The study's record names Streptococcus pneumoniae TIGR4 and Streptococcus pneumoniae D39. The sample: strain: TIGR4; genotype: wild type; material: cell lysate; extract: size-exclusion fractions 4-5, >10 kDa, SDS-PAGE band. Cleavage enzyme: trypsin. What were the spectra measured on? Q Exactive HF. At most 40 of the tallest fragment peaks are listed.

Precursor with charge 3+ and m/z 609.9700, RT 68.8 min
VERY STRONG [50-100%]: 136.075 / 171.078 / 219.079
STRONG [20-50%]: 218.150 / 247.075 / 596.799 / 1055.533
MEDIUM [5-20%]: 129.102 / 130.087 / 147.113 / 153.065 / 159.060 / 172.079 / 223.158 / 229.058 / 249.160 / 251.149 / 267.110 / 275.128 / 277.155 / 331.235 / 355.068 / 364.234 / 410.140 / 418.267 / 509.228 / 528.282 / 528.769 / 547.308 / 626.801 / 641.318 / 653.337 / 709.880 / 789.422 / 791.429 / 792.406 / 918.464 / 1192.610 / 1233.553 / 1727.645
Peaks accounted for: 147.113 is y1 +K; 218.150 is y2 +A; 331.235 is y3 +L; 418.267 is y4 +S; 547.308 is y5 +E; 789.422 is y7 +EI; 918.464 is y8 +E; 1055.533 is y9 +H; 528.282 is y9²⁺; 1192.610 is y10 +H; 596.799 is y10²⁺; 653.337 is y11²⁺ +L; 709.880 is y12²⁺ +L; 791.429 is y13²⁺ +Y; 247.075 is b2 +DM; 410.140 is b3 +Y; 129.102 is y1-H2O; 130.087 is y1-NH3; 219.079 is a2; 223.158 is internal-LH-CO; 249.160 is internal-YL-CO; 251.149 is internal-LH; 267.110 is internal-HE; 277.155 is internal-YL; 364.234 is internal-LLH; 136.075 is Imm-Y
Possible peptides: {"DMYLLHHEEIESLAK": "confident, 99%"}
Modified residues: none
Intensity explained: 71%
Cleavages seen: 12 of 14
Protein match: Saccharopine dehydrogenase (lys1, A0A0H2ZP94)
Residues: 244-258
Organism: Streptococcus pneumoniae
Neutral mass: 1826.888 Da